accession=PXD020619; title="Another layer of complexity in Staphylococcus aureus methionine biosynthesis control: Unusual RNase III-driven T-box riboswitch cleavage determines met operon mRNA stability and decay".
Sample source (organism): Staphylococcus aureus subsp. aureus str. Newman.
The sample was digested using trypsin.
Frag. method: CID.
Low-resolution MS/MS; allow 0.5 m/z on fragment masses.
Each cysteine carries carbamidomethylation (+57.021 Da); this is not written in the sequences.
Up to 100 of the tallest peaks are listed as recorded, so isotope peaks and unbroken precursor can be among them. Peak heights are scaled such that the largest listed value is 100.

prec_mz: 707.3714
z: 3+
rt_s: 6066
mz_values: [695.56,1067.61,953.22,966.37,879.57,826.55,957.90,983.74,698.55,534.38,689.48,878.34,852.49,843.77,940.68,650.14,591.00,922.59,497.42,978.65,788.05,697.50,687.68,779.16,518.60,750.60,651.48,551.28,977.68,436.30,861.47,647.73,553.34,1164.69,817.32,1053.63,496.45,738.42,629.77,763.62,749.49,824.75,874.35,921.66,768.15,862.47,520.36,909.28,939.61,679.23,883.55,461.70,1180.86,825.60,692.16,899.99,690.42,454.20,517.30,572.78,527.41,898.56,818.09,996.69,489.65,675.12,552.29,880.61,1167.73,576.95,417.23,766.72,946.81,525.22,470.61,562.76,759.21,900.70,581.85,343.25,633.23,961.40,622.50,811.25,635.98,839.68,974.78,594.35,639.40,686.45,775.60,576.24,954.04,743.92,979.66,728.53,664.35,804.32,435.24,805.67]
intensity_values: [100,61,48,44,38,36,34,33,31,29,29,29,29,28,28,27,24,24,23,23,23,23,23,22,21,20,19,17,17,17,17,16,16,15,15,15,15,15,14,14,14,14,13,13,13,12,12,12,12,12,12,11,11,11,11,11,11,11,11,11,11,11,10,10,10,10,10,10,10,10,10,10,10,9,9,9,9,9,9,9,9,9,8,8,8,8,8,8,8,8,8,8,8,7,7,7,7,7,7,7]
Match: STDLEVTHLALNDGTVEGLK(+8)
How sure: confident
Runners-up: none found
Mods: a heavy SILAC label on K20
Theoretical neutral mass: 2119.0888 Da
Mass error: +1.7 ppm
Backbone bonds with an ion: 14 of 19
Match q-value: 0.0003
Source protein: Carbamoyl phosphate synthase small chain (carA, P63729)
Residues: 302-321
Explained peaks: 1067.61 = b10 | 966.37 = y18²⁺ | 826.55 = y8 | 983.74 = b19²⁺ | 534.38 = b10²⁺ | 852.49 = y16²⁺ | 940.68 = y9 | 591.00 = b11²⁺ | 788.05 = y15²⁺ | 553.34 = y5 | 1053.63 = y10 | 738.42 = y14²⁺ | 909.28 = y17²⁺ | 883.55 = b8 | 454.20 = y4 | 527.41 = y10²⁺ | 898.56 = b17²⁺ | 996.69 = b9 | 417.23 = b4 | 775.60 = b15-H2O²⁺ | 728.53 = b7-H2O